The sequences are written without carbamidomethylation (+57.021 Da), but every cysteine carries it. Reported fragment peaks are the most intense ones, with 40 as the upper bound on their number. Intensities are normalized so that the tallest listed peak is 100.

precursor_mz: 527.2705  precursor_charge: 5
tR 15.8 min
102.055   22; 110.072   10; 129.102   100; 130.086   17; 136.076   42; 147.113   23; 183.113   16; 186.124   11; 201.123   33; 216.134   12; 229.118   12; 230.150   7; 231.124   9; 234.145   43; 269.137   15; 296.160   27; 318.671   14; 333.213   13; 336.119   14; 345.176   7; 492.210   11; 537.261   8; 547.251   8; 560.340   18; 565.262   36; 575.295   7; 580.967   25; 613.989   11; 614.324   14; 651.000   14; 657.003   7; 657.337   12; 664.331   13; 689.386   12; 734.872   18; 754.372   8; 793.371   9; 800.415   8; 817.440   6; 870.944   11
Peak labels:
129.10 → y1-H2O
234.15 → y2
136.08 → imm. Y
565.26 → b5
201.12 → internal-VE-CO
580.97 → y16+++
147.11 → y1
102.06 → imm. E
560.34 → y6
734.87 → y13++
130.09 → y1-NH3
614.32 → y17+++ 13C
336.12 → internal-DGY
333.21 → y3
664.33 → b6
657.34 → y12-H2O++
689.39 → y7
216.13 → y2-H2O
229.12 → internal-VE
870.94 → y16++
186.12 → internal-GK
613.99 → y17+++
110.07 → imm. H
793.37 → b7
547.25 → b5-H2O
230.15 → b2
657.00 → y18+++
345.18 → b3
817.44 → y8
Candidate: TKDGYVEVSGKHEEKQQEGGIVSK
Probability correct: 0.99
Close rivals: none found
Molecular formula: C112H182N32O41 | Theoretical neutral mass: 2631.3140 Da | Error: +0.8 ppm | Intensity explained: 80% | Bonds covered: 13 of 23 | Taxon: Homo sapiens | Observed mass: 2631.316 Da

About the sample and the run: organism=Homo sapiens. Sample details: material: breast tumor biopsy tissue; clinical group: breast adenocarcinoma. Digest: trypsin. Fragment ions were generated by HCD.